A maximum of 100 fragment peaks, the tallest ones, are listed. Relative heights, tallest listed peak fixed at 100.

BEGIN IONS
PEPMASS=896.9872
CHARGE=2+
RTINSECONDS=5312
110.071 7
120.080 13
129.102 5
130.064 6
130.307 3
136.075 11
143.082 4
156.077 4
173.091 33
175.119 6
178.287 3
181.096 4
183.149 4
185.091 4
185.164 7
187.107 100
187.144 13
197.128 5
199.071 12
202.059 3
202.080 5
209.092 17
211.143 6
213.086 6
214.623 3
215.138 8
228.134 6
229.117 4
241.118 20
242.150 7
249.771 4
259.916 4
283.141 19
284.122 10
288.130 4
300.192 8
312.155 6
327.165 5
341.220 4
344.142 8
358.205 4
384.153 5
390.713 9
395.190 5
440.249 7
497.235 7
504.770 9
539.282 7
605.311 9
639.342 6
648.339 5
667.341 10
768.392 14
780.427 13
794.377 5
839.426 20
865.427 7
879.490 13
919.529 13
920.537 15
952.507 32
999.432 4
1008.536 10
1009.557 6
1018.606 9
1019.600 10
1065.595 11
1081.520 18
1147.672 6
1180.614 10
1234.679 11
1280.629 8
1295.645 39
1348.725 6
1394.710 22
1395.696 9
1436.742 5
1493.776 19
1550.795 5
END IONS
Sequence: TLTSVHEAILDDVVLPA
Conf.: 99%
Mods: none
Chemical formula: C80H133N19O27
Theoretical neutral mass: 1791.9618 Da
Cleavages seen: 11 of 16
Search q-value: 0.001
Protein: Small ribosomal subunit protein eS7z (RPS7A, Q9C514)
Residues: 118-134
Species: Arabidopsis thaliana
Residues the ladder does not order: T1-L2, T3-H6, P16-A17
Ions assigned: 187.107 = y2, 300.192 = y3, 215.138 = b2, 639.342 = b6, 768.392 = b7, 839.426 = b8, 952.507 = b9, 1065.595 = b10, 1180.614 = b11, 1295.645 = b12, 1394.710 = b13, 1493.776 = b14, 197.128 = b2-H2O, 187.144 = a2, 344.142 = internal-LDD, 110.071 = Imm-H

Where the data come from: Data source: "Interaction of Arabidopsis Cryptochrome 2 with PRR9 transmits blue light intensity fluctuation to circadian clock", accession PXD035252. The sample was taken from Arabidopsis thaliana. Sample conditions: genotype: PRR9:PRR9-GFP transgenic; material: seedlings; treatment: blue light 40 µmol m-2 s-1; time: 5 h blue light from ZT0 (ZT5); medium: MS medium with 3% sucrose; extract: GFP-Trap immunoprecipitation of PRR9-GFP, on-bead trypsin digest. The protein sample was treated with trypsin for digestion. Instrument: Orbitrap Fusion Lumos; fragmentation: HCD.